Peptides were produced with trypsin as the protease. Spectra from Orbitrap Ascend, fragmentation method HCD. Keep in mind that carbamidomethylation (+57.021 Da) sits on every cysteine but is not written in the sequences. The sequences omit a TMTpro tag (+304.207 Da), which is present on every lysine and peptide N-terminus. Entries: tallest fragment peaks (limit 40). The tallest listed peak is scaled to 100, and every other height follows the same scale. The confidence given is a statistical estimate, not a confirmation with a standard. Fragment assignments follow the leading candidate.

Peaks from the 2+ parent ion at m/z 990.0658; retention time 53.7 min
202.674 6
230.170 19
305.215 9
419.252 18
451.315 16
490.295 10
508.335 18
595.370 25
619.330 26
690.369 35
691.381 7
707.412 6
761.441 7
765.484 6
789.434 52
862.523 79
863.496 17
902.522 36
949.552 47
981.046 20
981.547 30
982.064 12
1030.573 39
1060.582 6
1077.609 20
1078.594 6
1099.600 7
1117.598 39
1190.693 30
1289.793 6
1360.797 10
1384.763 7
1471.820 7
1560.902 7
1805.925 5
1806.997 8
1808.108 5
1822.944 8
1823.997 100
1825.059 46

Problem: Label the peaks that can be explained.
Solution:
y1 451.315
y2 508.335
y3 595.370
y6 862.523
y7 949.552
y8 1077.609
y9 1190.693
y11 1360.797
b1 419.252
b2 490.295
b3 619.330
b4 690.369
b5 789.434
b6 902.522
b7 1030.573
b8 1117.598
b11 1384.763
y8-NH3 1060.582
b8-H2O 1099.600
a5 761.441
p-H2O²⁺ 981.046
p-NH3²⁺ 981.547

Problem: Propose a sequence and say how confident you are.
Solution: NAEAVLQSPGLSGK - 0.99

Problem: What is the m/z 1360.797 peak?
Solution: Assignment for m/z 1360.797: y11, i.e. the last 11 residues (AVLQSPGLSGK), charge 1+.

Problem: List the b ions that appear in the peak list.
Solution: b1, b2, b3, b4, b5, b6, b7, b8 and b11.